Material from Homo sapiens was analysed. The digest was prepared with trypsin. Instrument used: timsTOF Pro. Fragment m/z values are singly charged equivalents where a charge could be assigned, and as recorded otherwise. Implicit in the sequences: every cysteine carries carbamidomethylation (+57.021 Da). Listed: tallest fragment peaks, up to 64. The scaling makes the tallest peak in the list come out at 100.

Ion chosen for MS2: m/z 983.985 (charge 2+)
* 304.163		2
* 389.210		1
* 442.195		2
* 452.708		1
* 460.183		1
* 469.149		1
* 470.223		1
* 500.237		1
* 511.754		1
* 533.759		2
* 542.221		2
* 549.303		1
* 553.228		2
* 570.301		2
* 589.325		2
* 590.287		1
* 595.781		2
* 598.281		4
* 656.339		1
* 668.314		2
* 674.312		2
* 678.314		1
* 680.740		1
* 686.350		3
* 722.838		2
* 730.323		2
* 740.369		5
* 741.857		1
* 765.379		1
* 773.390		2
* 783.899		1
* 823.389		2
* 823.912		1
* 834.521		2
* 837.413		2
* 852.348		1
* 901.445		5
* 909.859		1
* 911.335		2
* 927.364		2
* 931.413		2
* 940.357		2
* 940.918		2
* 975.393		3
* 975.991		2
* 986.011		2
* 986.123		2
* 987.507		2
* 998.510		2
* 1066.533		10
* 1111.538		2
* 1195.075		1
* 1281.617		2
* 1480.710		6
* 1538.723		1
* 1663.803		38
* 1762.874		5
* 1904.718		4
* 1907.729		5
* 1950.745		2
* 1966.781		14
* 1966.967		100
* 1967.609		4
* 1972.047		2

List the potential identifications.
GFVPSPTSQPGGHESLVDR
ID confidence: confident, 99%

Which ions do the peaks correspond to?
389.21 (y3), 589.33 (y5), 1066.53 (y10), 533.76 (y10^2), 1281.62 (y12), 740.37 (y14^2), 1663.80 (y16), 1762.87 (y17), 304.16 (b3), 686.35 (b7), 773.39 (b8), 901.45 (b9), 998.51 (b10), 837.41 (y7-H2O), 823.39 (y16-H2O^2), 1966.97 (precursor), 470.22 (int(PSPTS)), 598.28 (int(PSPTSQ))

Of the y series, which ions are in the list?
y3, y5, y10, y12, y14, y16 and y17.

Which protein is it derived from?
Valine--tRNA ligase (VARS1, P26640), residues 967 to 985.

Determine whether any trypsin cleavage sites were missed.
None were missed.